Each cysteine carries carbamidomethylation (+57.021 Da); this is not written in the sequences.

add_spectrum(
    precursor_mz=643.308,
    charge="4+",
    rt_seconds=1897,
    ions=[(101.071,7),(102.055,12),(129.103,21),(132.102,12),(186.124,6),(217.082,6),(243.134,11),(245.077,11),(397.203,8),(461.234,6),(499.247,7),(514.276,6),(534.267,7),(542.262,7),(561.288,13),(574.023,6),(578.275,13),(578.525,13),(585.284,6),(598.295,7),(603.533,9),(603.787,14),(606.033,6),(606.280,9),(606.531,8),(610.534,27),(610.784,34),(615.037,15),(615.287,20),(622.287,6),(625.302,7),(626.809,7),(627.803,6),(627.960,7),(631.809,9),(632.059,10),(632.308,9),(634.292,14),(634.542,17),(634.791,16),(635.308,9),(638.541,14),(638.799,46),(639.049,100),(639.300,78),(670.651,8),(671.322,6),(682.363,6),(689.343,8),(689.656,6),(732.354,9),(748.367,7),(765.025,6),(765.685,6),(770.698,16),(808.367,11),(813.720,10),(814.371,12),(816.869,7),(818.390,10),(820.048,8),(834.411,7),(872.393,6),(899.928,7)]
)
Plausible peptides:
#1 NRDKPAQQEQGKDEQEQGKDEL | 99%
Matched intensity: 56%
Measured neutral mass: 2569.203 Da
Matched peaks: 101.071 imm. Q, 102.055 imm. E, 132.102 y1+, 186.124 internal GK, 217.082 internal DE-CO, 243.134 y2-H2O+, 245.077 internal DE, 397.203 b7-NH3++, 461.234 b8-NH3++, 499.247 b13+++, 514.276 b4+, 534.267 b9++, 542.262 b14+++, 561.288 y5+, 598.295 b10++, 626.809 b11++, 627.960 b16+++, 638.799 p-H2O++++, 639.049 p-NH3++++, 639.300 p-NH3++++ iso1, 670.651 b17+++, 682.363 b6+, 689.343 y6+, 689.656 b18+++, 732.354 b19+++, 748.367 b13++, 770.698 b20+++, 808.367 y14-NH3++, 813.720 b21+++, 816.869 y14++, 818.390 y7+, 872.393 y15-NH3++

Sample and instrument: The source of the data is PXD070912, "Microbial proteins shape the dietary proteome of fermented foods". Conditions of this sample: material: tempeh; extract: SDS lysate, S-Trap tryptic peptides. Cleavage enzyme: trypsin. The instrument in this experiment was Orbitrap Exploris 480; ions were fragmented by HCD.